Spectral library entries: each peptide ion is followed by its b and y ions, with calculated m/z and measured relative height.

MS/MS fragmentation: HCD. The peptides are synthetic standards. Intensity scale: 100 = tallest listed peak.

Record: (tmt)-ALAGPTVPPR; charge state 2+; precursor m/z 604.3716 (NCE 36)
175.119 45 y1+
272.172 7 y2+
301.207 69 b1+
369.224 65 y3+
414.291 59 b2+
468.293 10 y4+
485.328 55 b3+
542.350 59 b4+
569.341 3 y5+
639.403 4 b5+
666.393 21 y6+
723.415 54 y7+
740.450 100 b6+
794.452 66 y8+
839.519 76 b7+
907.536 69 y9+

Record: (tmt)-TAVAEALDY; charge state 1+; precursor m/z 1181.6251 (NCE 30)
297.108 2 y2+
331.218 34 b1+
402.255 85 b2+
501.323 100 b3+
572.361 63 b4+
701.403 100 b5+
772.440 77 b6+
885.524 22 b7+
1000.551 36 b8+

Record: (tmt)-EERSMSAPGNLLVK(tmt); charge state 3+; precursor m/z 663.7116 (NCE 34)
376.276 88 y1+
475.344 88 y2+
485.318 12 y7++
510.753 12 b7++
588.428 62 y3+
644.811 100 b10++
701.353 75 b11++
757.895 50 b12++
807.430 12 b13++
969.629 12 y7+
1020.498 12 b7+

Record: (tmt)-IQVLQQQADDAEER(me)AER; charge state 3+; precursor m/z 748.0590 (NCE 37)
175.119 76 y1+
273.161 33 y4++
304.162 6 y2+
337.683 44 y5++
343.254 46 b1+
375.199 20 y3+
402.204 3 y6++
437.723 99 y7++
471.313 85 b2+
495.236 61 y8++
545.315 5 y4+
552.749 3 y9++
570.381 100 b3+
588.268 5 y10++
652.297 3 y11++
674.358 7 y5+
683.465 70 b4+
780.356 2 y13++
811.524 35 b5+
836.898 4 y14++
874.438 13 y7+
886.432 4 y15++
939.582 13 b6+
950.461 6 y16++
989.465 8 y8+
1034.529 7 b16++
1067.641 4 b7+
1138.678 3 b8+
1253.705 6 b9+
1368.732 5 b10+

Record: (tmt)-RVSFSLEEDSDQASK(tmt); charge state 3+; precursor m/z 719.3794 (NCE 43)
193.639 7 b1++
232.158 3 y2++
286.690 7 b3++
360.224 6 b4++
376.276 59 y1+
386.271 17 b1+
403.740 42 b5++
460.282 20 b6++
463.308 100 y2+
485.340 2 b2+
524.803 41 b7++
534.345 61 y3+
572.372 4 b3+
589.324 14 b8++
646.838 36 b9++
662.403 16 y4+
690.354 3 b10++
719.440 6 b4+
747.867 15 b11++
777.430 8 y5+
806.472 14 b5+
811.897 1 b12++
864.462 7 y6+
919.556 6 b6+
979.489 3 y7+
1048.599 7 b7+
1108.532 2 y8+
1177.641 2 b8+
1292.668 5 b9+
1494.727 1 b11+

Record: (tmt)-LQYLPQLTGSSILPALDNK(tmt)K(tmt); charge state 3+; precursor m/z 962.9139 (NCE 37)
343.254 14 b1+
367.270 2 y2++
376.276 10 y1+
424.292 28 y3++
471.313 25 b2+
481.805 4 y4++
538.347 5 y5++
573.866 2 y6++
622.392 57 y7++
634.376 48 b3+
678.934 16 y8++
733.534 4 y2+
735.476 2 y9++
747.460 100 b4+
778.992 2 y10++
822.508 2 y11++
844.513 1 b5+
847.577 17 y3+
851.019 3 y12++
901.543 2 y13++
958.085 1 y14++
962.604 13 y4+
972.572 24 b6+
1070.641 8 y16++
1075.688 5 y5+
1085.656 12 b7+
1146.725 4 y6+
1186.703 3 b8+
1243.777 51 y7+
1330.757 1 b10+
1356.861 8 y8+
1417.789 3 b11+
1469.946 1 y9+
1530.873 1 b12+
1643.957 1 b13+

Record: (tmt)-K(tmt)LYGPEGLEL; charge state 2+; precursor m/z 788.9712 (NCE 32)
132.102 1 y1+
261.145 2 y2+
509.328 4 b5++
573.850 47 b6++
587.428 11 b1+
602.361 73 b7++
657.345 5 y6+
658.903 76 b8++
700.512 9 b2+
714.367 4 y7+
723.424 100 b9++
863.576 12 b3+
877.430 1 y8+
920.597 8 b4+
1146.692 4 b6+
1203.714 5 b7+
1316.798 3 b8+

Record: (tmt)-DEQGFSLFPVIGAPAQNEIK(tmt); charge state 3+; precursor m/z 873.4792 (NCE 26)
345.197 2 b1+
376.276 20 y1+
430.756 1 y5++
489.360 13 y2+
514.801 63 y7++
550.319 10 y8++
578.830 4 y9++
602.298 2 b3+
618.402 6 y3+
635.372 8 y10++
659.320 3 b4+
732.445 13 y4+
733.432 25 y12++
806.388 9 b5+
806.967 3 y13++
860.504 8 y5+
893.420 11 b6+
931.541 5 y6+
1006.504 39 b7+
1028.594 100 y7+
1099.631 9 y8+
1153.573 82 b8+
1156.652 37 y9+
1269.736 8 y10+
1349.694 10 b10+
1368.805 2 y11+
1462.778 5 b11+
1465.858 10 y12+
1519.799 3 b12+
1590.837 11 b13+

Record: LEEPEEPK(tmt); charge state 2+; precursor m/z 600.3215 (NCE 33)
243.134 32 b2+
372.177 7 b3+
376.276 20 y1+
414.737 41 y5++
469.229 2 b4+
473.328 100 y2+
479.258 1 y6++
602.371 17 y3+
731.414 11 y4+
828.466 39 y5+
957.509 5 y6+

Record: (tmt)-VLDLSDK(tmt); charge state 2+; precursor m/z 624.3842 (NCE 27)
329.239 49 b1+
376.276 94 y1+
442.323 24 b2+
491.303 7 y2+
557.350 100 b3+
578.335 24 y3+
670.434 15 b4+
691.419 88 y4+
757.466 8 b5+
806.446 30 y5+
872.493 57 b6+
919.530 45 y6+

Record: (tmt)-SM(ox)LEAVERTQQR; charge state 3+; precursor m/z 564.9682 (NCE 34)
175.119 41 y1+
317.202 6 b1+
344.696 41 y5++
431.236 6 y3+
464.238 18 b2+
494.270 100 y8++
532.284 29 y4+
577.322 18 b3+
581.310 6 b8++
615.333 12 y10++
695.864 6 b10++
706.364 24 b4+
759.893 12 b11++
777.401 12 b5+